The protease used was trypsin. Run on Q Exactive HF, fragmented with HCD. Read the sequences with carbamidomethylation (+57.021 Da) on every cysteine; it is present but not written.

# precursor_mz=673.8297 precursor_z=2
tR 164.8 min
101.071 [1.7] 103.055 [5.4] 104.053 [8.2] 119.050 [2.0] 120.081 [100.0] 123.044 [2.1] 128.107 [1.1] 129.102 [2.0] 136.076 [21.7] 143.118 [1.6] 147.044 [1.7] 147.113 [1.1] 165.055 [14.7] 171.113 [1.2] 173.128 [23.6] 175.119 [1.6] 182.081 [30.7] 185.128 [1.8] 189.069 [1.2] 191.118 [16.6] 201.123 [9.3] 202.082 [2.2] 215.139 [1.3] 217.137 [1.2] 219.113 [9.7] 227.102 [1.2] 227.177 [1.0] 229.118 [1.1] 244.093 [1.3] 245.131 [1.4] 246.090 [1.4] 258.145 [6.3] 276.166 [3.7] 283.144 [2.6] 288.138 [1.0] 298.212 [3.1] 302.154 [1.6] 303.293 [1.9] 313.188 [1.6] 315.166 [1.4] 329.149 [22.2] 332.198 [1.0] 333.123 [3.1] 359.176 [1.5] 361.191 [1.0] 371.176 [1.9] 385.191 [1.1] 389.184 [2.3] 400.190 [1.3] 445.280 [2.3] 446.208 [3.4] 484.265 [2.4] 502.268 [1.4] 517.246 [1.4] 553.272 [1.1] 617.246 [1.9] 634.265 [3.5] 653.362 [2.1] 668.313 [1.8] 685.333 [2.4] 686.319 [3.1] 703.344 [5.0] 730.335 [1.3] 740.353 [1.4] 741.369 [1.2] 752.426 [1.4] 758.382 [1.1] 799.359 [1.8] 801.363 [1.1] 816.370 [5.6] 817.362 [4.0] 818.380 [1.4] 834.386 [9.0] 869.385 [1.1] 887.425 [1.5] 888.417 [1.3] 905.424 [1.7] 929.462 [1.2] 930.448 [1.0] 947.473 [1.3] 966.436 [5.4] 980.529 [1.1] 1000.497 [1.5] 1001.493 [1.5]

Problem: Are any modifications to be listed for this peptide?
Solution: The answer is no.

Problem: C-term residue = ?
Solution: Y (tyrosine).

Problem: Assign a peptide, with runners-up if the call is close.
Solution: TVGMLSNMIAFY [near certain]

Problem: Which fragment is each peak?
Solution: imm. F at 120.081, y1 at 182.081, a2 at 173.128, y2 at 329.149, imm. Y at 136.076, int AF-CO at 191.118, int AF at 219.113, b2 at 201.123, b8 at 834.386, imm. M at 104.053, b3 at 258.145, b8-H2O at 816.370, b7 at 703.344, b8-NH3 at 817.362, int MLSN at 446.208, b7-NH3 at 686.319, int SNM at 333.123, b7-H2O at 685.333, b4 at 389.184, int SN at 202.082, b4-H2O at 371.176, int IA at 185.128, int GML at 302.154, int NMI at 359.176, b10-H2O 13C at 1001.493, b10-H2O at 1000.497, int NM at 246.090, int LSN at 315.166, int ML at 245.131, b5 at 502.268, b9 at 947.473, y3 at 400.190, int GM at 189.069, int ML-CO at 217.137, b9-H2O at 929.462, a4 at 361.191, b9-NH3 at 930.448, int IAF at 332.198, int VGM at 288.138

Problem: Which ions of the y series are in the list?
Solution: y1, y2 and y3.